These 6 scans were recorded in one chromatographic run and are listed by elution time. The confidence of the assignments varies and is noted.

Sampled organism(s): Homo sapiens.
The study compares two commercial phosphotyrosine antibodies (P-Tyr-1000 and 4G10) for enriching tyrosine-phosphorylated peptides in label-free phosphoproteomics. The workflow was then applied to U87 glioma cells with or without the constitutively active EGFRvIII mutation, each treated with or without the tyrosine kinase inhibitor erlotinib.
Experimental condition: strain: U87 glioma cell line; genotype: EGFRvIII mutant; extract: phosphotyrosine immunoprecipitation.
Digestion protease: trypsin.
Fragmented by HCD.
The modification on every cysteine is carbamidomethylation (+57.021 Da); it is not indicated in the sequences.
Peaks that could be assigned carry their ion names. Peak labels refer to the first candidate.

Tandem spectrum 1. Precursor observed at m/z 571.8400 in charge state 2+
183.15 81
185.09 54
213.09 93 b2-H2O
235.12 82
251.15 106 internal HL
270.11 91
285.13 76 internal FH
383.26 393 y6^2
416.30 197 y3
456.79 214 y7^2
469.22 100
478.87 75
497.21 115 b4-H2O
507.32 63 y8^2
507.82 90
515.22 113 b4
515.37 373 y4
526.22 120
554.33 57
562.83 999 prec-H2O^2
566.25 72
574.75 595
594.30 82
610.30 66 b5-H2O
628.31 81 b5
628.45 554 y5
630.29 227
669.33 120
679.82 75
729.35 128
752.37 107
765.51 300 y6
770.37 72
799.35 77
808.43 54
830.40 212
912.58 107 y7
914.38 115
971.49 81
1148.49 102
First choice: ETFHLVLKR - high, 99%
Modifications: none
Bonds covered: 6 of 8
Protein's organism: Homo sapiens
Residues whose order the peaks leave open: L7-R9

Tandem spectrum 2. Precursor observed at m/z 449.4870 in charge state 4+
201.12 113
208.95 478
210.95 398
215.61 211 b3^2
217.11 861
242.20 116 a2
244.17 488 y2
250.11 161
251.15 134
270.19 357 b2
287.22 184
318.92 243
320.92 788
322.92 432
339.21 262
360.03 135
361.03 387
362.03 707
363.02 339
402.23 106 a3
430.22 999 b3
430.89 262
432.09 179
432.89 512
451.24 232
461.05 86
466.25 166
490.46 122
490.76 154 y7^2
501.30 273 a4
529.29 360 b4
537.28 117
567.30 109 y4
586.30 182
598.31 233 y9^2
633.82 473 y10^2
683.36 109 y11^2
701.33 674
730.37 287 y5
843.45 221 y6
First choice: RICVANTHLYWHPK - high, 99%
Modifications: only the fixed ones
Bonds covered: 9 of 13
Protein's organism: Homo sapiens
Residues whose order the peaks leave open: R1-I2, N6-T7, W11-H12, P13-K14

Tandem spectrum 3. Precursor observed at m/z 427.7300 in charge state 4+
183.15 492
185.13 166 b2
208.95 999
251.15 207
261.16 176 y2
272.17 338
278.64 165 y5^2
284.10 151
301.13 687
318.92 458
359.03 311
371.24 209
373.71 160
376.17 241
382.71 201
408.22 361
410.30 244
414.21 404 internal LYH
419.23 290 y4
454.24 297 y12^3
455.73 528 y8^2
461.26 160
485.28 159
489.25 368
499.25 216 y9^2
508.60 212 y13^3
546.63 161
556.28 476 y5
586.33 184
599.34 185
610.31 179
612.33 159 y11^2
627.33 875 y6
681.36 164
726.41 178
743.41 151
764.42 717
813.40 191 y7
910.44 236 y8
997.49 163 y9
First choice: ALYHLLSPWAHSANK - high, 99%
Modifications: none
Bonds covered: 10 of 14
Protein's organism: Homo sapiens
Residues whose order the peaks leave open: A1-L2, S12-A13, N14-K15

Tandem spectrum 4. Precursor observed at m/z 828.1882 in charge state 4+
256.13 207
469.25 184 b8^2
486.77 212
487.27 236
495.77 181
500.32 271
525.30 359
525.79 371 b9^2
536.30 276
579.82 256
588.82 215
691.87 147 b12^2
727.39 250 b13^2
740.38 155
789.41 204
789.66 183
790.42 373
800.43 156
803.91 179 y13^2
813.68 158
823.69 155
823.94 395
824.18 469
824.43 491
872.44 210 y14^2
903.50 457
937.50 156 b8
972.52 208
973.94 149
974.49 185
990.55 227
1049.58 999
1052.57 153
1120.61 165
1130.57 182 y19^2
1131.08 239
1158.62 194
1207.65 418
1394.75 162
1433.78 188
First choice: FSRPAQLHIGFQALHQFCAQHGRPPRPR - fairly high, 90%
Modifications: only the fixed ones
Bonds covered: 6 of 27
Protein's organism: Homo sapiens
Residues whose order the peaks leave open: F1-H8, G10-Q12, Q16-R28

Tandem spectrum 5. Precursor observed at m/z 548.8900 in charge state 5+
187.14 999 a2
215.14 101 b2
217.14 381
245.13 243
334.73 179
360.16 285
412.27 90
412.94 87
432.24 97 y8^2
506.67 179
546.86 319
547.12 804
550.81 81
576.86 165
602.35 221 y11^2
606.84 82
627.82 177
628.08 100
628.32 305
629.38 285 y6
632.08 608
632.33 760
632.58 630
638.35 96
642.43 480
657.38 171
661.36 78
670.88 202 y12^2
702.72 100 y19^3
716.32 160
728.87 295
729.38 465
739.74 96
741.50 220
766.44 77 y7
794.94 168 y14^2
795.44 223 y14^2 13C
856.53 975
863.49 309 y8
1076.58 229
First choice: TLCMQ(+0.98)HGPLITFHLNLPHGNALVR - medium, 65%; TLCMQHGPLITFHLNLPHGNALVR at M+1 - very low, 25%
A deamidated peptide is hard to tell from a heavier isotope of the unmodified one.
Protein's organism: Homo sapiens

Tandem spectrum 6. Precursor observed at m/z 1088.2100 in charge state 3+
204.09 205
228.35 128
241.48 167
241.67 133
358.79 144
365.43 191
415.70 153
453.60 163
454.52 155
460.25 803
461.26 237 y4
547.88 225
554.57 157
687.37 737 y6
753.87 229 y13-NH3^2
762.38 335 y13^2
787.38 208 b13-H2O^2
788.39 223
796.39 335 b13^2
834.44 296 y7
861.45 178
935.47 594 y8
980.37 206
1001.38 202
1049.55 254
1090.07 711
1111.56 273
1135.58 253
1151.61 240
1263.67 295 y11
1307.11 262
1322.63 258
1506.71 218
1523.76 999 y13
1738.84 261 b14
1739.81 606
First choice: FNVLHWHIVDDQSFPYQSITFPELSNK at M+1 - fairly high, 85%; another sequence or form - very low, 15%
Modifications: none
Bonds covered: 7 of 26
Protein's organism: Homo sapiens
Residues whose order the peaks leave open: F1-S13, P15-Y16, Q17-I19, P22-E23, L24-K27